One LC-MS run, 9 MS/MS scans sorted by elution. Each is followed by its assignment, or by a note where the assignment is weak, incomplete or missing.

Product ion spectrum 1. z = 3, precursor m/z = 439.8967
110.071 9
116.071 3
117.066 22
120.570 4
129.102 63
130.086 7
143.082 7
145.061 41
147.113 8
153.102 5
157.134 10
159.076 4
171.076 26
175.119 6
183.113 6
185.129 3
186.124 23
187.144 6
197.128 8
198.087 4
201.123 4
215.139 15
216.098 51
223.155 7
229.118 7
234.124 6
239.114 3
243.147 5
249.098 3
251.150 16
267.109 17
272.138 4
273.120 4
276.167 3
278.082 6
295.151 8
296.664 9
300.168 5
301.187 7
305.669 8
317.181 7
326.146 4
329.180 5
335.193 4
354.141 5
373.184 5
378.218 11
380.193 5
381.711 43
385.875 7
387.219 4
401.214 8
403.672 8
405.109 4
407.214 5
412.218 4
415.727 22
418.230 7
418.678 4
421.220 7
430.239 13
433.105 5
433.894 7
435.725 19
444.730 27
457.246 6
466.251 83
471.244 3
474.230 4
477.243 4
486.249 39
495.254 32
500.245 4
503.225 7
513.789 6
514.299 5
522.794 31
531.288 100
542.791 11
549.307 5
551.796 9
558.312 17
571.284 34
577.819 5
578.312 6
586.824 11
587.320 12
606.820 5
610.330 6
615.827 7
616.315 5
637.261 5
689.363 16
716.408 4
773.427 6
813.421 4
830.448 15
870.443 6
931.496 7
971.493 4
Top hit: no reliable match

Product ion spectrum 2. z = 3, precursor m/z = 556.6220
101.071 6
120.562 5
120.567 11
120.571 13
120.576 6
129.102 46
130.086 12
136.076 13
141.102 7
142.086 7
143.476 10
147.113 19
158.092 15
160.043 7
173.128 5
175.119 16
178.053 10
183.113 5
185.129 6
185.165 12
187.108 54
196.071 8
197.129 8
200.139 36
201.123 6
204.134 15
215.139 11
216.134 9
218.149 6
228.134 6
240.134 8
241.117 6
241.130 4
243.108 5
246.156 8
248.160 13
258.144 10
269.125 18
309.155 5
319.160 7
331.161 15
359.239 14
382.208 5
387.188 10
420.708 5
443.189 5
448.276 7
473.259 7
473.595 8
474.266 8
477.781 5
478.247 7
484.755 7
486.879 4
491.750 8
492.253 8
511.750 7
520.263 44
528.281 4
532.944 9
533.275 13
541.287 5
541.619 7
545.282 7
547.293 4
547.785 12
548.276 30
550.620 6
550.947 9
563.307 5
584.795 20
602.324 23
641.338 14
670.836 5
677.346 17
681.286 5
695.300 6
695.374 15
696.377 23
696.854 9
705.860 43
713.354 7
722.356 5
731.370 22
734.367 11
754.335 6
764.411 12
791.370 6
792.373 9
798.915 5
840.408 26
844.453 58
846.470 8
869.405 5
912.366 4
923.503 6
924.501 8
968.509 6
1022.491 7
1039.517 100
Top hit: AK(cm)EIAEKYNDTVTK - likely, 75% or another sequence or form - long shot, 25%
Marked peaks: 147.113 (y1 +K), 248.160 (y2 +T), 448.276 (y4 +TV), 563.307 (y5 +D), 677.346 (y6 +N), 840.408 (y7 +Y), 420.708 (y7 2+), 968.509 (y8 +K), 484.755 (y8 2+), 584.795 (y10 2+ +AE), 641.338 (y11 2+ +I), 705.860 (y12 2+ +E), 798.915 (y13 2+ +K(cm)), 532.944 (y13 3+), 258.144 (b2 +AK(cm)), 387.188 (b3 +E), 129.102 (y1-H2O), 130.086 (y1-NH3), 696.854 (y12-H2O 2+), 240.134 (b2-H2O), 241.117 (b2-NH3), 120.571 (b2-H2O 2+), 550.620 (precursor-H2O 3+), 550.947 (precursor-NH3 3+), 136.076 (imm Y), 533.275 (y13 3+ M+1)

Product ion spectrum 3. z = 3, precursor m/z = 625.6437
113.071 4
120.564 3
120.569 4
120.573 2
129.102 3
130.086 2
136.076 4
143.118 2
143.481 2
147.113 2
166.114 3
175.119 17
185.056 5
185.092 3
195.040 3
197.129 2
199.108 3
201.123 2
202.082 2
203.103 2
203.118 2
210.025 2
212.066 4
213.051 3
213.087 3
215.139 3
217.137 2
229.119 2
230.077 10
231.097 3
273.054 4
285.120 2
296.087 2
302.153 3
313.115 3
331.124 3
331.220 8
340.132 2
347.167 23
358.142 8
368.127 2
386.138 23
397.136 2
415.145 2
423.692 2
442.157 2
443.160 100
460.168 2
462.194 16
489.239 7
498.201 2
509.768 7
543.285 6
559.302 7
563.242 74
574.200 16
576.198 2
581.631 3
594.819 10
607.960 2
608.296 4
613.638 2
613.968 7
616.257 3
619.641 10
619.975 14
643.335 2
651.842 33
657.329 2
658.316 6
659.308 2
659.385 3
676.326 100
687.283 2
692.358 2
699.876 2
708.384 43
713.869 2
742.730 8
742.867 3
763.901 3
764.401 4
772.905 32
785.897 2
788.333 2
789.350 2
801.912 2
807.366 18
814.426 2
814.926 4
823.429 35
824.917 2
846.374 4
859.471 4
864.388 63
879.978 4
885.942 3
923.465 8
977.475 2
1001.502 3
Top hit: DNTELNAVTT(fo)ELQDRK - toss-up, 45% or DNTELNAVT(fo)TELQDRK - toss-up, 45%
These differ only in where the modification sits.
Protein's organism: Caenorhabditis elegans
Marked peaks, assuming the first: 147.113 (y1 +K), 659.385 (y5), 509.768 (y8 2+ +TT(fo)E), 559.302 (y9 2+ +V), 594.819 (y10 2+ +A), 651.842 (y11 2+ +N), 708.384 (y12 2+ +L), 772.905 (y13 2+ +E), 823.429 (y14 2+ +T), 230.077 (b2 +DN), 331.124 (b3 +T), 460.168 (b4 +E), 687.283 (b6 +LN), 129.102 (y1-H2O), 130.086 (y1-NH3), 1001.502 (y8-NH3), 643.335 (y11-NH3 2+), 699.876 (y12-NH3 2+), 763.901 (y13-H2O 2+), 764.401 (y13-NH3 2+), 814.426 (y14-H2O 2+), 814.926 (y14-NH3 2+), 212.066 (b2-H2O), 213.051 (b2-NH3), 313.115 (b3-H2O), 442.157 (b4-H2O), 202.082 (a2), 659.308 (a6), 619.641 (precursor-H2O 3+), 619.975 (precursor-NH3 3+)

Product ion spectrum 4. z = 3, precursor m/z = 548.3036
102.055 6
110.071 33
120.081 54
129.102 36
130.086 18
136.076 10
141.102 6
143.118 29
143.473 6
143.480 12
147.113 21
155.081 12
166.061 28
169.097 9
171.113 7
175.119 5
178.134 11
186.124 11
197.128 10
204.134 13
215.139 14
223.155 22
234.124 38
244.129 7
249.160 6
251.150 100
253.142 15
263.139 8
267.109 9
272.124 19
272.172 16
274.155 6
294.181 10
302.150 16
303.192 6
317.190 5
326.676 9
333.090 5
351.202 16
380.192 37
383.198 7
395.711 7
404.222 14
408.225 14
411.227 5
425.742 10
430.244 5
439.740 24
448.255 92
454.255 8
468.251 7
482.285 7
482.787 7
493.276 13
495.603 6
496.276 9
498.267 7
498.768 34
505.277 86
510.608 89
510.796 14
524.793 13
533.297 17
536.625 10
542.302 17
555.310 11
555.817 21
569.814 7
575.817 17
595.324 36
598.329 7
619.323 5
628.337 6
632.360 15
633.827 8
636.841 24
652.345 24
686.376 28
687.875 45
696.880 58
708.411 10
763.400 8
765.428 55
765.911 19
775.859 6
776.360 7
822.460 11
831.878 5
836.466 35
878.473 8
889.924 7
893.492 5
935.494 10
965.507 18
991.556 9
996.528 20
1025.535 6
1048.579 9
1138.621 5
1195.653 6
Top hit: LHELK(cam)EAGLFPGFK - likely, 75% or another sequence or form - long shot, 25%
Marked peaks: 147.113 (y1 +K), 294.181 (y2 +F), 351.202 (y3 +G), 448.255 (y4 +P), 595.324 (y5 +F), 708.411 (y6 +L), 765.428 (y7 +G), 836.466 (y8 +A), 965.507 (y9 +E), 575.817 (y10 2+ +K(cam)), 632.360 (y11 2+ +L), 696.880 (y12 2+ +E), 510.608 (y13 3+ +H), 251.150 (b2 +LH), 380.192 (b3 +E), 493.276 (b4 +L), 404.222 (b6 2+ +K(cam)E), 878.473 (b7 +A), 439.740 (b7 2+), 935.494 (b8 +G), 468.251 (b8 2+), 1048.579 (b9 +L), 524.793 (b9 2+), 1195.653 (b10 +F), 598.329 (b10 2+), 129.102 (y1-H2O), 130.086 (y1-NH3), 430.244 (y4-H2O), 687.875 (y12-H2O 2+), 395.711 (b6-NH3 2+), 223.155 (a2), 542.302 (precursor-H2O 3+), 143.118 (int. GL-CO), 155.081 (int. PG), 171.113 (int. GL), 267.109 (int. HE), 302.150 (int. FPG), 102.055 (imm E), 110.071 (imm H), 120.081 (imm F)

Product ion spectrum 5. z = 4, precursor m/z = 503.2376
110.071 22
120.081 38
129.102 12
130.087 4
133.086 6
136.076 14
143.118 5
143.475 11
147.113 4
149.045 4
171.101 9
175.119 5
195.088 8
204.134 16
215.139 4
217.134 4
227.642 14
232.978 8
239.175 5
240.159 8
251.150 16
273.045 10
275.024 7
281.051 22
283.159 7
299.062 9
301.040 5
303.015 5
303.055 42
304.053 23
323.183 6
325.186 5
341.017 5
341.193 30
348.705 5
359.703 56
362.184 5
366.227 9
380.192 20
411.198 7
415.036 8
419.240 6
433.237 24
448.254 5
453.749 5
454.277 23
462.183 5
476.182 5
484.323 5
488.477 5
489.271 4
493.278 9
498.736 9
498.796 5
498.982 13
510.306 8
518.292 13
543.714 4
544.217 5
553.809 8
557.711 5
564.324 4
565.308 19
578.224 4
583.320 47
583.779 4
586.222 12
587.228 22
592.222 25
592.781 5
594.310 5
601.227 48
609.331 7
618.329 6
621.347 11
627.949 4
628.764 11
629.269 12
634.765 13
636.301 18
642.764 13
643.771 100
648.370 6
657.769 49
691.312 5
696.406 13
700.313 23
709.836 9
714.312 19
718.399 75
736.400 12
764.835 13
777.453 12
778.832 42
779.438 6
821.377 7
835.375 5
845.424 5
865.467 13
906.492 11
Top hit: no reliable match

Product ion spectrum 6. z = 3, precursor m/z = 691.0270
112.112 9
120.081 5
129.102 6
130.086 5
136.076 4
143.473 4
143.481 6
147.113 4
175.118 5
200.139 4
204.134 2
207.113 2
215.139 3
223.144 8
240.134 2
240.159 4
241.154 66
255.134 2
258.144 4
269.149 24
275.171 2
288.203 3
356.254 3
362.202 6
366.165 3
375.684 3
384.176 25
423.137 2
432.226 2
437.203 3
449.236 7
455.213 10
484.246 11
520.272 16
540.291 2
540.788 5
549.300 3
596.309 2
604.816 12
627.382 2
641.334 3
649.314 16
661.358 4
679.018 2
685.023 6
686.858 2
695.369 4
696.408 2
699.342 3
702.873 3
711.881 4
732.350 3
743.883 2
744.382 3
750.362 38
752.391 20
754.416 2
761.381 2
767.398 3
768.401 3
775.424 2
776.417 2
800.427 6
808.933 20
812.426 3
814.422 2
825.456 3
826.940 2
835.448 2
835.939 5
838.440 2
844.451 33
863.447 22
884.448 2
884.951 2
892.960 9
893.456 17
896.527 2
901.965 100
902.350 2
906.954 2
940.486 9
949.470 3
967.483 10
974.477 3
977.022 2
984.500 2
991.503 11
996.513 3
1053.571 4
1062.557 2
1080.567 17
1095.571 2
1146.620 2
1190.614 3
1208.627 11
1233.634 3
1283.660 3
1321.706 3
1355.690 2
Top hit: (+26)-ELDALNRELQLTEASSQK - likely, 80% or another sequence or form - long shot, 20%
Marked peaks: 147.113 (y1 +K), 275.171 (y2 +Q), 362.202 (y3 +S), 449.236 (y4 +S), 520.272 (y5 +A), 649.314 (y6 +E), 750.362 (y7 +T), 375.684 (y7 2+), 863.447 (y8 +L), 432.226 (y8 2+), 991.503 (y9 +Q), 1233.634 (y11 +EL), 695.369 (y12 2+ +R), 752.391 (y13 2+ +N), 808.933 (y14 2+ +L), 844.451 (y15 2+ +A), 901.965 (y16 2+ +D), 269.149 (b2 +(+26)-EL), 384.176 (b3 +D), 455.213 (b4 +A), 838.440 (b7 +LNR), 967.483 (b8 +E), 484.246 (b8 2+), 1080.567 (b9 +L), 540.788 (b9 2+), 1208.627 (b10 +Q), 604.816 (b10 2+), 1321.706 (b11 +L), 661.358 (b11 2+), 711.881 (b12 2+ +T), 129.102 (y1-H2O), 130.086 (y1-NH3), 258.144 (y2-NH3), 732.350 (y7-H2O), 974.477 (y9-NH3), 686.858 (y12-NH3 2+), 743.883 (y13-NH3 2+), 800.427 (y14-NH3 2+), 835.448 (y15-H2O 2+), 835.939 (y15-NH3 2+), 892.960 (y16-H2O 2+), 893.456 (y16-NH3 2+), 366.165 (b3-H2O), 437.203 (b4-H2O), 949.470 (b8-H2O), 1062.557 (b9-H2O), 1190.614 (b10-H2O), 596.309 (b10-NH3 2+), 702.873 (b12-H2O 2+), 767.398 (b13-H2O 2+), 241.154 (a2), 685.023 (precursor-H2O 3+), 215.139 (int. LT), 744.382 (y13-NH3 2+ M+1)

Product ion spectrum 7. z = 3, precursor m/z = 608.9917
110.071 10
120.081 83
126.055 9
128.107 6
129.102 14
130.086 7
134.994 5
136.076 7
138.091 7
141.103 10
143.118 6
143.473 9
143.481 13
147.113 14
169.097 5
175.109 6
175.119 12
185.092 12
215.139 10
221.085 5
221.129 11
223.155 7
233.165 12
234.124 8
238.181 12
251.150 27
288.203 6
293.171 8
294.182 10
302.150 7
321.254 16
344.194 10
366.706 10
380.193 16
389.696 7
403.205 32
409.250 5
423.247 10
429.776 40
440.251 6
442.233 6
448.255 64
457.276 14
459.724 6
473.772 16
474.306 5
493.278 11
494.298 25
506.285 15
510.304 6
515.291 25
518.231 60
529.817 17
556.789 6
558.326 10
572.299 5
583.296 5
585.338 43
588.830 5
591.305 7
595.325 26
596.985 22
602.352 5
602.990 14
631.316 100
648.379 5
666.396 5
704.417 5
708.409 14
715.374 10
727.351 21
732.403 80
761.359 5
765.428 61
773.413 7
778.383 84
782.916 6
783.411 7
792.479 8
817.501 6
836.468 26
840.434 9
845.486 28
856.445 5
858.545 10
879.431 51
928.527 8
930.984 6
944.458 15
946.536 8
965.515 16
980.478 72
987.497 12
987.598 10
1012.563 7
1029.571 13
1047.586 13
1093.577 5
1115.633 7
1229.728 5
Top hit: K(cam)SAIQFLTTFLDNNR - toss-up, 50% or (cam)-KSAIQFLTTFLDNNR - long shot, 5% or another sequence or form - toss-up, 45%
These differ only in where the modification sits.
Marked peaks, assuming the first: 175.119 (y1 +R), 403.205 (y3 +NN), 518.231 (y4 +D), 631.316 (y5 +L), 778.383 (y6 +F), 389.696 (y6 2+), 879.431 (y7 +T), 980.478 (y8 +T), 344.194 (b3 +K(cam)SA), 457.276 (b4 +I), 585.338 (b5 +Q), 293.171 (b5 2+), 732.403 (b6 +F), 366.706 (b6 2+), 845.486 (b7 +L), 423.247 (b7 2+), 946.536 (b8 +T), 473.772 (b8 2+), 1047.586 (b9 +T), 761.359 (y6-NH3), 440.251 (b4-NH3), 715.374 (b6-NH3), 928.527 (b8-H2O), 1029.571 (b9-H2O), 515.291 (b9-H2O 2+), 588.830 (b10-H2O 2+), 602.990 (precursor-H2O 3+), 215.139 (int. LT), 120.081 (imm F)

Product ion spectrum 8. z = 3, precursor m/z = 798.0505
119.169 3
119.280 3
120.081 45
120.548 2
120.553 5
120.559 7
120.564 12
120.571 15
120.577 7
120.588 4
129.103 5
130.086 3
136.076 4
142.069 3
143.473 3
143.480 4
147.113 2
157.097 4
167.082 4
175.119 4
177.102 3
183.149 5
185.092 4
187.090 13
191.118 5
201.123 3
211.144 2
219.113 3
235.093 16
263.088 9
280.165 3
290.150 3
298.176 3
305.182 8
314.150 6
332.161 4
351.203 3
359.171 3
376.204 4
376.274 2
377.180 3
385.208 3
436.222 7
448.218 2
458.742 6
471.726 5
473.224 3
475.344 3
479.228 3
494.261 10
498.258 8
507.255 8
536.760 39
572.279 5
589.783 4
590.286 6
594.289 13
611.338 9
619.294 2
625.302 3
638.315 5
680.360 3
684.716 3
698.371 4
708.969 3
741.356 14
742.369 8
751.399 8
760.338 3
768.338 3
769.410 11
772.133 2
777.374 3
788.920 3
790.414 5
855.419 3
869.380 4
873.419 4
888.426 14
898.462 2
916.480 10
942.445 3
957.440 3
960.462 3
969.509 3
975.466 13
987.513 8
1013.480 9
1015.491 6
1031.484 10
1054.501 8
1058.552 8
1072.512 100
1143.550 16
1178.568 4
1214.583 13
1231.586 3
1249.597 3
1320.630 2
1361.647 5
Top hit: MMPLSAEISAFAAPSFFSAM(cam)TK - toss-up, 50% or another sequence or form - toss-up, 50%
Marked peaks: 147.113 (y1 +K), 436.222 (y3 +M(cam)T), 507.255 (y4 +A), 594.289 (y5 +S), 741.356 (y6 +F), 888.426 (y7 +F), 975.466 (y8 +S), 1072.512 (y9 +P), 536.760 (y9 2+), 1143.550 (y10 +A), 572.279 (y10 2+), 1214.583 (y11 +A), 1361.647 (y12 +F), 263.088 (b2 +MM), 473.224 (b4 +PL), 760.338 (b7 +SAE), 873.419 (b8 +I), 960.462 (b9 +S), 1031.484 (b10 +A), 1178.568 (b11 +F), 1249.597 (b12 +A), 1320.630 (b13 +A), 129.103 (y1-H2O), 130.086 (y1-NH3), 957.440 (y8-H2O), 479.228 (y8-H2O 2+), 1054.501 (y9-H2O), 855.419 (b8-H2O), 942.445 (b9-H2O), 1013.480 (b10-H2O), 1231.586 (b12-H2O), 235.093 (a2), 157.097 (int. PS-CO), 167.082 (int. PS-H2O), 183.149 (int. PL-CO), 185.092 (int. PS), 191.118 (int. AF-CO), 201.123 (int. LS), 211.144 (int. PL), 219.113 (int. AF), 280.165 (int. PLS-H2O), 290.150 (int. AFA), 298.176 (int. PLS), 314.150 (int. PSF-H2O), 332.161 (int. PSF), 377.180 (int. SAFA), 498.258 (int. PLSAE), 611.338 (int. PLSAEI), 120.081 (imm F)

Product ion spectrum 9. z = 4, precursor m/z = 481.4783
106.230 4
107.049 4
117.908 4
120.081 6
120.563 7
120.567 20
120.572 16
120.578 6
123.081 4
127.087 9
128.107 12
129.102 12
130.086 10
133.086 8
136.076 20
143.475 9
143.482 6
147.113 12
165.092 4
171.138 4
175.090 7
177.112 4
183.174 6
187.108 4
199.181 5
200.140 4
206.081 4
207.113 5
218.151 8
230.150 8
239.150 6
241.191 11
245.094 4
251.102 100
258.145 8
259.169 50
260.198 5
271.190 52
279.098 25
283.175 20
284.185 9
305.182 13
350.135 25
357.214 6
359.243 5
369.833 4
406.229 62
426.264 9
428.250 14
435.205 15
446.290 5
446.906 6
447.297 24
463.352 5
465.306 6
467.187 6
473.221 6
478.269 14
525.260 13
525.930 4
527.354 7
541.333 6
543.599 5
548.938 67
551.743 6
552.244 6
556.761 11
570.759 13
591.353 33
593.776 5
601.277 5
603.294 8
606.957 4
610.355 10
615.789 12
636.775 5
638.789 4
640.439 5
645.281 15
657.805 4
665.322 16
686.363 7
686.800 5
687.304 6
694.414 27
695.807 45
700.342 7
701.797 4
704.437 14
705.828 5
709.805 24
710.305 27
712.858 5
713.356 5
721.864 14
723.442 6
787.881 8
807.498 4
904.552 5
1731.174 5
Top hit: DYAMIVSLLMNEVTSAK plus a calcium ion in place of two protons (+37.947 Da), site not determined - very likely, 90%
Protein's organism: Caenorhabditis elegans
Marked peaks: 147.113 (y1 +K), 218.151 (y2 +A), 305.182 (y3 +S), 406.229 (y4 +T), 615.789 (y11 2+), 665.322 (y12 2+ +V), 721.864 (y13 2+ +I), 279.098 (b2 +DY), 350.135 (b3 +A), 129.102 (y1-H2O), 130.086 (y1-NH3), 200.140 (y2-H2O), 712.858 (y13-H2O 2+), 713.356 (y13-NH3 2+), 251.102 (a2), 136.076 (imm Y)

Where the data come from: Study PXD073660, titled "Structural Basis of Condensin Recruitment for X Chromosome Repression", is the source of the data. Sample organism: Caenorhabditis elegans. Sample conditions: treatment: BS3 cross-linking; dose: 0.5 mM BS3; extract: in-gel trypsin digest of cross-linked bands. Protein digestion was performed with trypsin. The spectra were recorded on Orbitrap Ascend.